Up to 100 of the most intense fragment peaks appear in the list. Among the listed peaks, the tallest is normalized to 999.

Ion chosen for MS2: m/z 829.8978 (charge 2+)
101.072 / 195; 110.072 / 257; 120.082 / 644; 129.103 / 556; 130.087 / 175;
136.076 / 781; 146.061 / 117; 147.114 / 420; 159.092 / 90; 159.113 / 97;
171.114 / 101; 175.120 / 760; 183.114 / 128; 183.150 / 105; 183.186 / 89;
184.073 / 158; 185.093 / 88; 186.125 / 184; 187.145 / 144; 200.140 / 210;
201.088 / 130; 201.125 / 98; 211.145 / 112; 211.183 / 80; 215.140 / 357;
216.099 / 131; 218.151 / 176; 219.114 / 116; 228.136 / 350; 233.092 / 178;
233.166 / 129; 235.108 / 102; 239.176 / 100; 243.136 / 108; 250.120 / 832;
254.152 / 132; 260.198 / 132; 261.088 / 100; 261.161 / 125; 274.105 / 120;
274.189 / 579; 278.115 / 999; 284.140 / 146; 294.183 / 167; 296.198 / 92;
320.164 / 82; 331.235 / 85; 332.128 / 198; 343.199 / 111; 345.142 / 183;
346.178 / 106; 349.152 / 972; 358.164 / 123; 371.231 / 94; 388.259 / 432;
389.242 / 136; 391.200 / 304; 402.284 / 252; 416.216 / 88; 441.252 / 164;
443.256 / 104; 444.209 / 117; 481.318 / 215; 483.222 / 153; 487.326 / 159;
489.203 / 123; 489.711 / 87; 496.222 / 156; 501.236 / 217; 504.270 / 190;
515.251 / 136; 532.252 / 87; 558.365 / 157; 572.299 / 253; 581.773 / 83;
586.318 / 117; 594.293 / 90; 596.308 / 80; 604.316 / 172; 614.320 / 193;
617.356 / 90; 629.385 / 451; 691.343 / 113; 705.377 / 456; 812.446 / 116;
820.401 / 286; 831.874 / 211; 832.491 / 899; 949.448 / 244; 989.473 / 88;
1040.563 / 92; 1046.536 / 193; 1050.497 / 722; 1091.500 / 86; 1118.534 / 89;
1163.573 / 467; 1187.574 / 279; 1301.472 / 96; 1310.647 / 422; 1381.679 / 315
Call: NYAFLTEDGMDKVR [firm]
Formula: C72H111N19O24S | Precursor mass error: +2.4 ppm | Share of listed intensity explained: 45% | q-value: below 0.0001 | Protein: tRNA threonylcarbamoyladenosine dehydratase (HMA1, A0A1D8PG18)
What each peak is: {"278.115": "b2", "349.152": "b3", "250.120": "a2", "136.076": "imm. Y", "175.120": "y1", "1050.497": "y9", "120.082": "imm. F", "274.189": "y2", "1163.573": "y10", "705.377": "y6", "1310.647": "y11", "215.140": "int(LT)", "1381.679": "y12", "820.401": "y7", "402.284": "y3", "949.448": "y8", "332.128": "b3-NH3", "496.222": "b4", "187.145": "int(LT-CO)", "233.166": "int(FL-CO)", "261.161": "int(FL)", "219.114": "int(AF)", "691.343": "y12^2", "343.199": "int(DKV)", "235.108": "int(YA)", "261.088": "b2-NH3"}

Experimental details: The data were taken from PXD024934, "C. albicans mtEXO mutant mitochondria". Organism: Candida albicans. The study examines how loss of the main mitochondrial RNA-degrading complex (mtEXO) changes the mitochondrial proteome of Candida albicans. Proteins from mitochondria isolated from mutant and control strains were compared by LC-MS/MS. Experimental condition: material: isolated mitochondria; extract: FASP trypsin digest. Enzymatic digestion was performed using trypsin. Setup: LTQ Orbitrap Elite, HCD.